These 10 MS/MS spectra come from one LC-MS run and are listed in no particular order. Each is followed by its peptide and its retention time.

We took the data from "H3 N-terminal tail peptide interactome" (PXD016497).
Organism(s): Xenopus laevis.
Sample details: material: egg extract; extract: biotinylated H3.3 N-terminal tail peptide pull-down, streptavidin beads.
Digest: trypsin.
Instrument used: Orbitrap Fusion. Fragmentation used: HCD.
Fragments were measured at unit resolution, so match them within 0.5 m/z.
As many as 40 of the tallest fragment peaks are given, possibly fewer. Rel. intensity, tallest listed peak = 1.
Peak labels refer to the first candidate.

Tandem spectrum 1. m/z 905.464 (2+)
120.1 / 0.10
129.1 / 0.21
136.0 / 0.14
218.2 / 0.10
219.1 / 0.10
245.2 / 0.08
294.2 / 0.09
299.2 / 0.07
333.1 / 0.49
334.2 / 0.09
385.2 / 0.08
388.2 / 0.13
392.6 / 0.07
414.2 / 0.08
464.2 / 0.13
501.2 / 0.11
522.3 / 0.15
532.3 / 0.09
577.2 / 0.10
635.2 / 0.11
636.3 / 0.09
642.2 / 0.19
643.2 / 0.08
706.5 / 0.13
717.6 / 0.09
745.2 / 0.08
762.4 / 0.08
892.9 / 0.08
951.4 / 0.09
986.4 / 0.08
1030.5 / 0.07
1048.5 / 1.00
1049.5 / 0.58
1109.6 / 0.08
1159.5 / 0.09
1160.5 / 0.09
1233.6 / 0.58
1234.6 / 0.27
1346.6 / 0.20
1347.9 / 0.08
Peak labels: y2 = 294.2 | y4 = 522.3 | y5 = 635.2 | y6 = 706.5 | y9 = 951.4 | y10 = 1048.5 | y12 = 1233.6 | y13 = 1346.6 | b2 = 219.1 | b3 = 333.1 | b4 = 464.2 | b5 = 577.2 | b7 = 762.4 | y1-H2O = 129.1 | y10-H2O = 1030.5 | y11-NH3 = 1159.5 | b7-NH3 = 745.2 | b10-NH3 = 986.4 | y10 M+1 = 1049.5 | y12 M+1 = 1234.6
Match: FANMLGQPGSTALDLFK
Confidence in the match: near certain
Runners-up: nothing close
Recorded at 92.8 min

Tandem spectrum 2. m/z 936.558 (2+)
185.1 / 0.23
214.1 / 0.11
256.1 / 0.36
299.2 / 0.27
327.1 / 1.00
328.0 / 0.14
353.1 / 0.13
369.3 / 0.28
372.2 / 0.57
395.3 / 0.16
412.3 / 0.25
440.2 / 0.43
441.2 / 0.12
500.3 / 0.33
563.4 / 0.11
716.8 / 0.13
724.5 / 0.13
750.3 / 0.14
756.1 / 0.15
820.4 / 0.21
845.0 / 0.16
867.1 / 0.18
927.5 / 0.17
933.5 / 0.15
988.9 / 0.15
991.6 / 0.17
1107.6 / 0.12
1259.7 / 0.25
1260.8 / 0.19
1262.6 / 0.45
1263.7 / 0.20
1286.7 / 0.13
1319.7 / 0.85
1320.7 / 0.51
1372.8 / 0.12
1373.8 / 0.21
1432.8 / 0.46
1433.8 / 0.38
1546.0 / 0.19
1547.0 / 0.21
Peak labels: y4 = 372.2 | y5 = 500.3 | y7 = 750.3 | y9 = 991.6 | y12 = 1262.6 | y13 = 1319.7 | y14 = 1432.8 | y14²⁺ = 716.8 | y15 = 1546.0 | b2 = 185.1 | b3 = 256.1 | b4 = 327.1 | b5 = 440.2 | b13 = 1259.7 | b14 = 1372.8 | a4 = 299.2 | a5 = 412.3 | parent-H2O²⁺ = 927.5 | b5 M+1 = 441.2 | b13 M+1 = 1260.8 | y12 M+1 = 1263.7 | y13 M+1 = 1320.7 | y14 M+1 = 1433.8 | y15 M+1 = 1547.0
Match: IAAAILGGVDQIHIKPGAK
Confidence in the match: near certain
Runners-up: nothing close
Recorded at 49.5 min

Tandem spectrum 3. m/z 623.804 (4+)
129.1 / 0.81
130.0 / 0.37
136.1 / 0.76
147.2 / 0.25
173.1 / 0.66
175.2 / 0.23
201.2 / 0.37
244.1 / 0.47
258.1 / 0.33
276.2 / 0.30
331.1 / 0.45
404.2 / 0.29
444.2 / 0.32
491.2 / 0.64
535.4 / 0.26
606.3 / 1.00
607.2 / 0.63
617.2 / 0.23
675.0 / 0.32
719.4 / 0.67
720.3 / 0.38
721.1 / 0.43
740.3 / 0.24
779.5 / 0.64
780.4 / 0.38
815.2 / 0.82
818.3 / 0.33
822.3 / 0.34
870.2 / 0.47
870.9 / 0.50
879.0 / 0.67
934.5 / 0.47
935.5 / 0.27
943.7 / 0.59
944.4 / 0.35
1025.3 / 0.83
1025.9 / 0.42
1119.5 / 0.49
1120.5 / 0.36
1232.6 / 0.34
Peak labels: y1 = 147.2 | y2 = 276.2 | y3 = 404.2 | y4 = 491.2 | y5 = 606.3 | y6 = 719.4 | y7 = 818.3 | y9 = 1119.5 | y10 = 1232.6 | y10²⁺ = 617.2 | y13²⁺ = 779.5 | y14²⁺ = 815.2 | y15²⁺ = 879.0 | y16²⁺ = 943.7 | y17²⁺ = 1025.3 | b2 = 201.2 | b4 = 444.2 | b16²⁺ = 944.4 | y1-H2O = 129.1 | a2 = 173.1 | Imm-Y = 136.1 | y6 M+1 = 720.3 | y9 M+1 = 1120.5
Match: LSDQYEQASTHLWDVLDSKEK
Confidence in the match: near certain
Runners-up: nothing close
Recorded at 63.2 min

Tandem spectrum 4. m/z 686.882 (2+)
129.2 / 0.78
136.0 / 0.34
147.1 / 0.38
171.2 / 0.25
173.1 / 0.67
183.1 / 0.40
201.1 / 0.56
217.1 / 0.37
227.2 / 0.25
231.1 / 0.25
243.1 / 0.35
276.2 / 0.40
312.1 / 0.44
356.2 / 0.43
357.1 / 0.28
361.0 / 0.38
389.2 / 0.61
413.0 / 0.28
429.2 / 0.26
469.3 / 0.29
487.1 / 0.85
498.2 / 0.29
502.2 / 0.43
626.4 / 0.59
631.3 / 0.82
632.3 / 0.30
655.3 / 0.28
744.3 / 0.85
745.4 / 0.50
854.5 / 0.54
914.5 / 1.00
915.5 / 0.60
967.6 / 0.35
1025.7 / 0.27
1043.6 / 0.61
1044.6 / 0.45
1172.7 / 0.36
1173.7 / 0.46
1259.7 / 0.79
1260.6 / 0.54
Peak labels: y1 = 147.1 | y2 = 276.2 | y3 = 389.2 | y4 = 502.2 | y5 = 631.3 | y6 = 744.3 | y7²⁺ = 429.2 | y8 = 914.5 | y9 = 1043.6 | y10 = 1172.7 | y11 = 1259.7 | b2 = 201.1 | y1-H2O = 129.2 | y9-H2O = 1025.7 | b2-H2O = 183.1 | b3-H2O = 312.1 | b5-H2O = 498.2 | a2 = 173.1 | y5 M+1 = 632.3 | y6 M+1 = 745.4 | y8 M+1 = 915.5 | y9 M+1 = 1044.6 | y11 M+1 = 1260.6
Match: LSEEGLIEILEK
Confidence in the match: near certain
Runners-up: nothing close
Recorded at 85.2 min

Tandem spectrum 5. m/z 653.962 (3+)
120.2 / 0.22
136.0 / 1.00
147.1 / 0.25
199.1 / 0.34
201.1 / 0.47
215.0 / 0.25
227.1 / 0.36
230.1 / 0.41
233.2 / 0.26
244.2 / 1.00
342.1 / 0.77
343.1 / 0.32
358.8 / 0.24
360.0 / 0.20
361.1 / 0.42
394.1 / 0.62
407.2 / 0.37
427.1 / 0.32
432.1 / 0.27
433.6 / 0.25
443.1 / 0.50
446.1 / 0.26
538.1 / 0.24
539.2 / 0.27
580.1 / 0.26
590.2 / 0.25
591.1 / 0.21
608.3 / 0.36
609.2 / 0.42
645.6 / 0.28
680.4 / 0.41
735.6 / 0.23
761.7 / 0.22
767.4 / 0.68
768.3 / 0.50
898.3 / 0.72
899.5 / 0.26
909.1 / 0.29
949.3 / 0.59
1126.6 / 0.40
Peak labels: y1 = 147.1 | y2 = 244.2 | y3 = 407.2 | y5 = 609.2 | y6 = 680.4 | y7 = 767.4 | y10 = 1126.6 | b3 = 394.1 | b5 = 608.3 | b8 = 949.3 | y2-NH3 = 227.1 | b5-H2O = 590.2 | y8 or b16-H2O²⁺ = 898.3 | Imm-Y = 136.0
Match: YDDITPEDIMSAAMYPK
Confidence in the match: near certain
Runners-up: nothing close
Recorded at 96.2 min

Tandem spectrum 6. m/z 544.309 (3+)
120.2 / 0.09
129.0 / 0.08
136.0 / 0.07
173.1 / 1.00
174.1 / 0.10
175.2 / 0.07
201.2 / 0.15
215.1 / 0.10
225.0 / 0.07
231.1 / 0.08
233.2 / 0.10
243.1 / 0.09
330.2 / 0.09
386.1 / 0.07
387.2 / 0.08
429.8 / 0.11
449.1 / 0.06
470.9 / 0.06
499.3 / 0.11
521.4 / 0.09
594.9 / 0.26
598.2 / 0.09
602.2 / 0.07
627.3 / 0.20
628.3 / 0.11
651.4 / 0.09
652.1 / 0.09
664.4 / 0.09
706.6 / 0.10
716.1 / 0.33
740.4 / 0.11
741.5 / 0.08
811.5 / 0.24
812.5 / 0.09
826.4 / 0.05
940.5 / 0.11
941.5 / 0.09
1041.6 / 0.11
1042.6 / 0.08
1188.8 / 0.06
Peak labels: y1 = 175.2 | y3 = 386.1 | y4 = 499.3 | y5 = 627.3 | y6 = 740.4 | y7 = 811.5 | y8 = 940.5 | y8²⁺ = 470.9 | y9 = 1041.6 | y9²⁺ = 521.4 | y10 = 1188.8 | y10²⁺ = 594.9 | y11²⁺ = 651.4 | y12²⁺ = 716.1 | b2 = 201.2 | b3 = 330.2 | a2 = 173.1 | Imm-F = 120.2 | y5 M+1 = 628.3 | y7 M+1 = 812.5 | y9 M+1 = 1042.6
Match: SIELFTEAIKLNPR
Confidence in the match: near certain
Runners-up: nothing close
Recorded at 70.1 min

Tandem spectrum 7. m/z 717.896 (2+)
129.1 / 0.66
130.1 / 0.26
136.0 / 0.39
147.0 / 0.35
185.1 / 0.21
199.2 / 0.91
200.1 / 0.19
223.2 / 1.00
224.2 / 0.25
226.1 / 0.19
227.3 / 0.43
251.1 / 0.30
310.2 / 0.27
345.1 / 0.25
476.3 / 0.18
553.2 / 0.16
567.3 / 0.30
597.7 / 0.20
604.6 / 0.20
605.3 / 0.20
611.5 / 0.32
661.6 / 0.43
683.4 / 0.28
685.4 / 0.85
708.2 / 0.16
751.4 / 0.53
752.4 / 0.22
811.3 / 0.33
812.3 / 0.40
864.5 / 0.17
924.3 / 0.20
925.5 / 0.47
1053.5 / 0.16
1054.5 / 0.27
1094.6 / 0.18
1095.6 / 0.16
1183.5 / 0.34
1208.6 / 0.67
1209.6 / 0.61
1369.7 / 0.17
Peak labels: y1 = 147.0 | y2 = 310.2 | y4 = 567.3 | y6 = 751.4 | y7 = 864.5 | y9 = 1094.6 | y10 = 1208.6 | y10²⁺ = 605.3 | y11²⁺ = 661.6 | b2 = 227.3 | y1-H2O = 129.1 | b5-H2O = 553.2 | a2 = 199.2 | Imm-Y = 136.0 | y6 M+1 = 752.4 | y9 M+1 = 1095.6 | y10 M+1 = 1209.6
Match: ILNDDIALKEYK
Confidence in the match: near certain
Runners-up: nothing close
Recorded at 37.7 min

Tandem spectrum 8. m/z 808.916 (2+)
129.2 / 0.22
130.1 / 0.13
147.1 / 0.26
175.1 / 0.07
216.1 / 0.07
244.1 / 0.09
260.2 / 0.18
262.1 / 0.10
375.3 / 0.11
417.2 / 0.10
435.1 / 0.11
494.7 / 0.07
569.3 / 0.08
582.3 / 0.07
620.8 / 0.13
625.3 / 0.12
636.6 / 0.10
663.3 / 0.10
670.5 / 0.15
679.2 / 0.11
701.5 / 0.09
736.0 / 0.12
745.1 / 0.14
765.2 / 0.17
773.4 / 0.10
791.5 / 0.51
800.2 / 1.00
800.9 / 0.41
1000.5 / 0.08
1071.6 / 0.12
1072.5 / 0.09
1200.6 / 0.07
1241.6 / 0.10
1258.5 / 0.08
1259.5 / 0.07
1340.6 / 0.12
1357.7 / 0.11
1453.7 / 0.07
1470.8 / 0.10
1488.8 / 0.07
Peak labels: y1 = 147.1 | y2 = 260.2 | y6 = 773.4 | y9 = 1071.6 | y10 = 1200.6 | y12²⁺ = 701.5 | y13 = 1488.8 | y13²⁺ = 745.1 | b2 = 216.1 | b4 = 417.2 | b11 = 1258.5 | b12 = 1357.7 | b13 = 1470.8 | y1-H2O = 129.2 | b11-NH3 = 1241.6 | b12-NH3 = 1340.6 | b12-H2O²⁺ = 670.5 | b13-NH3 = 1453.7 | b13²⁺ or y13-H2O²⁺ = 736.0 | parent-H2O²⁺ = 800.2 | y9 M+1 = 1072.5 | b11 M+1 = 1259.5
Match: QSNSEANLREEVLK
Confidence in the match: near certain
Runners-up: nothing close
Recorded at 14.5 min

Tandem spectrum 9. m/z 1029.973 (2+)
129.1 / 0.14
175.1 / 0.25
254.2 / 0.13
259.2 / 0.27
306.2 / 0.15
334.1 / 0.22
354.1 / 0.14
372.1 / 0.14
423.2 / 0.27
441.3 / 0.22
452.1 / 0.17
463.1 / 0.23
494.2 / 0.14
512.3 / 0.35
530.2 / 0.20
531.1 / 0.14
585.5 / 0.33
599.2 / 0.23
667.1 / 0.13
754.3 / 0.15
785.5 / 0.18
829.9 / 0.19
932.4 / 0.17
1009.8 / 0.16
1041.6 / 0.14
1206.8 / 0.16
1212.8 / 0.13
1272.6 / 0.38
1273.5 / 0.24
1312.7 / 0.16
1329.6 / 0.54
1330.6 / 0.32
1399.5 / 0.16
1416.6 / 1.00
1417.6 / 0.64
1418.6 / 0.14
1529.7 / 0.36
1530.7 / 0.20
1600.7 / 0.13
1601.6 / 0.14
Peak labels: y1 = 175.1 | y3 = 452.1 | y4 = 599.2 | y6 = 785.5 | y7 = 932.4 | y10 = 1272.6 | y11 = 1329.6 | y12 = 1416.6 | y13 = 1529.7 | y14 = 1600.7 | b2 = 259.2 | b3 = 372.1 | b5 = 530.2 | y12-NH3 = 1399.5 | b3-H2O = 354.1 | b4-H2O = 441.3 | b5-H2O = 512.3 | y10 M+1 = 1273.5 | y11 M+1 = 1330.6 | y12 M+1 = 1417.6 | y13 M+1 = 1530.7 | y14 M+1 = 1601.6
Match: EELSAISGPNEFGEFYNR
Confidence in the match: near certain
Runners-up: nothing close
Recorded at 75.9 min

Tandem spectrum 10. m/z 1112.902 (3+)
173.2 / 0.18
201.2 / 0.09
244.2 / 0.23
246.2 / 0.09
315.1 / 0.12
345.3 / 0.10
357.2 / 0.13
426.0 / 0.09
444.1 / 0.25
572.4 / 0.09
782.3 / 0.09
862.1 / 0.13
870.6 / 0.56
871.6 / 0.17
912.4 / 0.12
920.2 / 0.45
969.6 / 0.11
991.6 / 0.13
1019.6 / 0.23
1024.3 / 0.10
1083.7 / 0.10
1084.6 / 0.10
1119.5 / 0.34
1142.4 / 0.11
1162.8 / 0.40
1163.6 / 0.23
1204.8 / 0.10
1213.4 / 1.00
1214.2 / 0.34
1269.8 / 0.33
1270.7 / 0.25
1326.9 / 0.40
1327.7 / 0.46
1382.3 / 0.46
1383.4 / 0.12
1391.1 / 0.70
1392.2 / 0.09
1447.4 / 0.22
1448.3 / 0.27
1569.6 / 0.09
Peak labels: y2 = 246.2 | y3 = 345.3 | y5 = 572.4 | y10 = 1142.4 | y15²⁺ = 870.6 | y16²⁺ = 920.2 | y17²⁺ = 969.6 | y19²⁺ = 1083.7 | y20²⁺ = 1119.5 | y21²⁺ = 1162.8 | y22²⁺ = 1213.4 | y23²⁺ = 1269.8 | y24²⁺ = 1326.9 | y25²⁺ = 1391.1 | b2 = 201.2 | b3 = 315.1 | b8 = 912.4 | b7-NH3 = 782.3 | y3²⁺ or a2 = 173.2 | b4 or y4 = 444.1 | y26²⁺ or b26²⁺ = 1447.4
Match: TVNELQNLTSAEVVVPRDQTPDENDQVVVK
Confidence in the match: near certain
Runners-up: nothing close
Recorded at 69.5 min